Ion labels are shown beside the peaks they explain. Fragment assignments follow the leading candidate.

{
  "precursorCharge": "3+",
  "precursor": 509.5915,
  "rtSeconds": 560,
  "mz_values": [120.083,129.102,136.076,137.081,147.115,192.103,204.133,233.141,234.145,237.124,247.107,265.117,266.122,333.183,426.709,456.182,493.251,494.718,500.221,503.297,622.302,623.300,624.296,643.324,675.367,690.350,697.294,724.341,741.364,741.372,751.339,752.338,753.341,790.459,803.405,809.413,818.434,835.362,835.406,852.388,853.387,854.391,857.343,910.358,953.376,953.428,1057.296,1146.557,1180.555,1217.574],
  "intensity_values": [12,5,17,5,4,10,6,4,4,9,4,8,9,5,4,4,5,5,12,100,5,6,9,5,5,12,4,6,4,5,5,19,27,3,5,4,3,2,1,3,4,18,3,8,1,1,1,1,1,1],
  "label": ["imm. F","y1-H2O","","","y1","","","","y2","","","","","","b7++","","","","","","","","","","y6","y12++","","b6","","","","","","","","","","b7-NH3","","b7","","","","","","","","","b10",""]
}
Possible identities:
* FPNHEVQQEAISK: probable
Precursor mass error: +0.1 ppm
Backbone bonds with an ion: 6 of 12
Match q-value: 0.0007
Neutral mass: 1525.753 Da

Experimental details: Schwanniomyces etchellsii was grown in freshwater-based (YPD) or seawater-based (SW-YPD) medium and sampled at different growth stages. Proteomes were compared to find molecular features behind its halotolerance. Recorded for this sample: organism: Schwanniomyces etchellsii; strain: CECT 11406; material: yeast cells. The proteins underwent trypsin digestion. Tandem mass spectra were obtained on TripleTOF 6600+.